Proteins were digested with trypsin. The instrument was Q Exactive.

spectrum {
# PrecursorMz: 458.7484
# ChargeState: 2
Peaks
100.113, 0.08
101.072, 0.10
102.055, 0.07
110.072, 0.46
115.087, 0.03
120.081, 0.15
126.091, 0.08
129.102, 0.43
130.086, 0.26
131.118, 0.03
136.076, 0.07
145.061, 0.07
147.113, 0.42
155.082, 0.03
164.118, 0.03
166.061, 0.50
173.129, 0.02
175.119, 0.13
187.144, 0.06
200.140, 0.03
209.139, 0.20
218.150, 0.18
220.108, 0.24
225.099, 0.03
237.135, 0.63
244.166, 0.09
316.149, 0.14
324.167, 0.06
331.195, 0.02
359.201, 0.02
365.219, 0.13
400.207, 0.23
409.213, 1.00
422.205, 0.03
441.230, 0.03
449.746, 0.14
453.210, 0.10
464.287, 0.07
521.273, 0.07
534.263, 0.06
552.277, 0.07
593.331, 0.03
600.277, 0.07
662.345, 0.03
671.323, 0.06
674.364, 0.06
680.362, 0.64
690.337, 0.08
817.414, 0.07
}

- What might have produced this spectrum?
  VHSEVFAK
P(correct): 99%
Competing matches: none close

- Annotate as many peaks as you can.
  102.055 -> immonium E, 110.072 -> immonium H, 120.081 -> immonium F, 129.102 -> y1-H2O, 130.086 -> y1-NH3, 147.113 -> y1, 200.140 -> y2-H2O, 209.139 -> a2, 218.150 -> y2, 225.099 -> HS internal, 237.135 -> b2, 316.149 -> SEV internal, 324.167 -> b3, 365.219 -> y3, 400.207 -> y7-H2O++, 409.213 -> y7++, 449.746 -> prec-H2O++, 453.210 -> b4, 464.287 -> y4, 534.263 -> b5-H2O, 552.277 -> b5, 593.331 -> y5, 662.345 -> y6-H2O, 680.362 -> y6, 817.414 -> y7

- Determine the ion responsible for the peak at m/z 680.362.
  The ion y6 accounts for m/z 680.362: the last 6 residues (SEVFAK), charge 1+.

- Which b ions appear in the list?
  b2, b3, b4 and b5.